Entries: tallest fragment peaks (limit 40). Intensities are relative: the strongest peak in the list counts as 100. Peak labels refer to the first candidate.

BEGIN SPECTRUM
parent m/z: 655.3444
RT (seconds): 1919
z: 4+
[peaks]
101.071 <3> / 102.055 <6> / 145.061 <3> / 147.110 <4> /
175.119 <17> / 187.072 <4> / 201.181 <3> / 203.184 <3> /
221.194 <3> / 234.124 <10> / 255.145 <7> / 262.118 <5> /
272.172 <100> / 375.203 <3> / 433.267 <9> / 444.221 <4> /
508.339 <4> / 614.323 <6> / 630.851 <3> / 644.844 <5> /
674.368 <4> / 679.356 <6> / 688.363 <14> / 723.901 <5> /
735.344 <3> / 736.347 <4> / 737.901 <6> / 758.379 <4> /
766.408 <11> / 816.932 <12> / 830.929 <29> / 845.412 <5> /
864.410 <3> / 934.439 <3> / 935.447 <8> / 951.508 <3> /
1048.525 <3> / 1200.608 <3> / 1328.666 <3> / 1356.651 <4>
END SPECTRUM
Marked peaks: y2 = 272.172, b13++ = 830.929, y1 = 175.119, b10++ = 688.363, b12++ = 766.408, b1 = 433.267, y2-NH3 = 255.145, b11++ = 737.901, y6 = 614.323, b10-H2O++ = 679.356, imm(E) = 102.055, y9 = 845.412, b9++ = 644.844, y8 = 758.379, y4 = 444.221, internal GE = 187.072, internal SG = 145.061, imm(Q) = 101.071
Putative peptide: [iTRAQ8plex]-QQTSSRPQASVGELSGSGLGDPR
Reliability: very likely, 90%
Modified residues: an iTRAQ 8-plex tag on the N-terminus; Molecular formula: C100[13C]7H180N35[15N]O40; Precursor mass error: +4.7 ppm; Backbone bonds with an ion: 12 of 22; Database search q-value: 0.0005; Neutral mass: 2617.348 Da; Order not shown by the fragments: Q2-A9, G16-S17, G18-L19, G20-D21

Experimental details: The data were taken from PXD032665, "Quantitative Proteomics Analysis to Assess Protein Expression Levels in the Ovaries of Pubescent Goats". Species: Capra hircus. Recorded for this sample: strain: Anhui white goat; material: ovary; itraq mix: prepubertal and pubertal ovaries. enzyme=trypsin. Instrument = Q Exactive HF.